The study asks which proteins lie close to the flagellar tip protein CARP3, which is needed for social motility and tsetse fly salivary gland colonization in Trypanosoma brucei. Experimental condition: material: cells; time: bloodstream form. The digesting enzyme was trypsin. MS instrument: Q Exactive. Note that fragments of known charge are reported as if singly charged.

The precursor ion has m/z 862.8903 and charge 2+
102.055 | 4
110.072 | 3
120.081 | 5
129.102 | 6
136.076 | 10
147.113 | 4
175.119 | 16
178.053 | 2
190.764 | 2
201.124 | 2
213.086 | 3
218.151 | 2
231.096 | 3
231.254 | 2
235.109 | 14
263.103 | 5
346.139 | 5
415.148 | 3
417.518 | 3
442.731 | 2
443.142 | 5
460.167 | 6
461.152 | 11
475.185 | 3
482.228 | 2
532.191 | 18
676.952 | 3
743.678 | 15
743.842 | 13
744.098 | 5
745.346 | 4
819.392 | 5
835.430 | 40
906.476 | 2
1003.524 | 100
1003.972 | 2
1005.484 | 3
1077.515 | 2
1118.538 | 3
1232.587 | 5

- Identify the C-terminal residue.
  Arginine (R)

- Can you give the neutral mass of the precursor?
  1723.766 Da [(m/z − 1.00728) × 2].

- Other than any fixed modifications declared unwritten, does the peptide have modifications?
  Modifications to report: none.

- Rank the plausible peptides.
  DFTENDPAPSFETVR 0.99

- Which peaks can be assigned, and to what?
  1003.524 y(9)
835.430 y(7)
175.119 y(1)
235.109 a(2)
460.167 internal TEND
346.139 b(3)-H2O
263.103 b(2)
1232.587 y(11)
120.081 F immonium
102.055 E immonium
213.086 internal DP
1118.538 y(10)
475.185 b(4)-H2O
231.096 internal TE
906.476 y(8)
201.124 internal TV

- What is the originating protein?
  Protein SEY1 homolog (Tb10.61.2200, Q388F1), residues 210 to 224.

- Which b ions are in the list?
  b2.

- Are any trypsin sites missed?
  Zero.